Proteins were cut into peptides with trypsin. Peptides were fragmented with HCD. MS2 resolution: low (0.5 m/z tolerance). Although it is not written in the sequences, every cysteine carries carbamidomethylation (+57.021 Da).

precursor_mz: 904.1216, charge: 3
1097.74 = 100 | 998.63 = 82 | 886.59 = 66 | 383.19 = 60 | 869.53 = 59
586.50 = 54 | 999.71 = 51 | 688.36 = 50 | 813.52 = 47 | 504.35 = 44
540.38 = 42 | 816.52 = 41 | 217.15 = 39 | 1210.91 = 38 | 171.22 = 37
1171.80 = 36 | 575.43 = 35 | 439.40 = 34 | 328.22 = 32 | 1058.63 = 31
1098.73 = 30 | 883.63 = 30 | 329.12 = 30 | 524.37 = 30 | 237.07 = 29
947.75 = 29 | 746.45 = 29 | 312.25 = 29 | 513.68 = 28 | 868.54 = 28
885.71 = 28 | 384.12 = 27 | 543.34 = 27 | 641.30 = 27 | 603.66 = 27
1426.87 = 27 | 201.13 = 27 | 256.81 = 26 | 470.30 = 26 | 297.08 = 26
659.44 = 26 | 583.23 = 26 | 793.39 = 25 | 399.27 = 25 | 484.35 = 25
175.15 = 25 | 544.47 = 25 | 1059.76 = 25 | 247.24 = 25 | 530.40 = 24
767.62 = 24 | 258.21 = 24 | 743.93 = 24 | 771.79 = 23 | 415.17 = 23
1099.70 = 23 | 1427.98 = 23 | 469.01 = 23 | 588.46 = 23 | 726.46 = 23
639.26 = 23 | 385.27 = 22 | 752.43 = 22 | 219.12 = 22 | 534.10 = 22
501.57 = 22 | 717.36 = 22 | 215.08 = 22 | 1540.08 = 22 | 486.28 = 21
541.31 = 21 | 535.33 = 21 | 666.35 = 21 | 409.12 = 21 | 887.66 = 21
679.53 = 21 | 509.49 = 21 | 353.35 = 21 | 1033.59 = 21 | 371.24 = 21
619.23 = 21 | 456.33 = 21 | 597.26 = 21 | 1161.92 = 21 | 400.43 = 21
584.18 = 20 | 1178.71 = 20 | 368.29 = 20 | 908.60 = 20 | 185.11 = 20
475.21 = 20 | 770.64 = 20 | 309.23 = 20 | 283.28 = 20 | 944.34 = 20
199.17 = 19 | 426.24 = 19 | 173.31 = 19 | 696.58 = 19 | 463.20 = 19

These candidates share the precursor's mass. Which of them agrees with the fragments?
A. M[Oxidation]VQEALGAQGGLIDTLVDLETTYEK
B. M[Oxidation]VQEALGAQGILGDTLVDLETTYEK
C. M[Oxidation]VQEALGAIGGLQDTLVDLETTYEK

Result: A, M[Oxidation]VQEALGAQGGLIDTLVDLETTYEK.

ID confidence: very strong
Annotation: 439.40 y3; 540.38 y4; 883.63 y7; 998.63 y8; 1097.74 y9; 1210.91 y10; 1426.87 y12; 1540.08 y13; 247.24 b2; 504.35 b4; 575.43 b5; 688.36 b6; 816.52 b8; 1058.63 b11; 1171.80 b12; 586.50 b12++; 770.64 y13++ or y6; 999.71 y8 isotope; 1059.76 b11 isotope; 1098.73 y9 isotope; 1427.98 y12 isotope